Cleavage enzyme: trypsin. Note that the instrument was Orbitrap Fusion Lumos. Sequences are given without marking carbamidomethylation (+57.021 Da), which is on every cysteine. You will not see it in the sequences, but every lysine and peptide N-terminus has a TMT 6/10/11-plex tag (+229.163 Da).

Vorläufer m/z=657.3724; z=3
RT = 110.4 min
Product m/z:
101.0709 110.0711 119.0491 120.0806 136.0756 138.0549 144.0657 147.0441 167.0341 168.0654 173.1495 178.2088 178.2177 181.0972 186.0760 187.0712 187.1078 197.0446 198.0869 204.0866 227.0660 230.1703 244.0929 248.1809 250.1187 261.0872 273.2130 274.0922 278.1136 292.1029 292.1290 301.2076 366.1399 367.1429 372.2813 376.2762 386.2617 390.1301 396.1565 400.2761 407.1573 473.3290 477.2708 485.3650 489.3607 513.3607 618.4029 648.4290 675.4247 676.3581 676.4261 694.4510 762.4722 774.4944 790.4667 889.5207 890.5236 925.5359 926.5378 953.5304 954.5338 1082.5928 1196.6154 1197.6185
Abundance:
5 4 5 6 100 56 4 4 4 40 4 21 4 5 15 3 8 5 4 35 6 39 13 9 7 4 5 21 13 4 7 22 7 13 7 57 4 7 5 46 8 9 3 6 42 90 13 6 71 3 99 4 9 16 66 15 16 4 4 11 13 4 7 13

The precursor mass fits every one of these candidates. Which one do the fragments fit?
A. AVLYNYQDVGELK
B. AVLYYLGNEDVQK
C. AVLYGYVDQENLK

AVLYNYQDVGELK, candidate A.

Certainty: 0.99
Peak labels:
101.0709 → imm Q
136.0756 → imm Y
187.0712 → int(GE)
230.1703 → intact tag
244.0929 → int(QD)
250.1187 → int(YN-CO)
273.2130 → a1
278.1136 → int(YN)
292.1290 → int(YQ)
301.2076 → b1
372.2813 → a2
376.2762 → y1
400.2761 → b2
407.1573 → int(YQD)
485.3650 → a3
489.3607 → y2
513.3607 → b3
618.4029 → y3
648.4290 → a4
675.4247 → y4
676.4261 → b4
762.4722 → a5
774.4944 → y5
790.4667 → b5
889.5207 → y6
890.5236 → y6 13C
925.5359 → a6
926.5378 → a6 13C
953.5304 → b6
1196.6154 → b8